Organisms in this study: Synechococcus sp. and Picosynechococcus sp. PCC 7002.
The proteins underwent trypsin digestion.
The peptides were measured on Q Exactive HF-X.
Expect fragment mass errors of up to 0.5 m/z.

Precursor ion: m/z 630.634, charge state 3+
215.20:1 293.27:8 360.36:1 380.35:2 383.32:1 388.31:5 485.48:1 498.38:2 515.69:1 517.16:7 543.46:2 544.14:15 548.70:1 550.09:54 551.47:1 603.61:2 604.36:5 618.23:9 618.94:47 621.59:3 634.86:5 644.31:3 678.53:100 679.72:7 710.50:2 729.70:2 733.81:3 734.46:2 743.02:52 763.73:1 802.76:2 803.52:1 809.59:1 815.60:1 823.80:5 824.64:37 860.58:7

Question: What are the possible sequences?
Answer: EIYESPAMC(+57.02)VLVDAHR, firm, 99%

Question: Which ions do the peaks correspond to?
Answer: 388.31 -> b3-H2O; 517.16 -> b4-H2O; 544.14 -> y14-H2O^3; 550.09 -> y14^3; 604.36 -> b5-H2O; 634.86 -> y11^2; 678.53 -> y12^2; 710.50 -> y6; 733.81 -> y13-H2O^2; 743.02 -> y13^2; 824.64 -> y14^2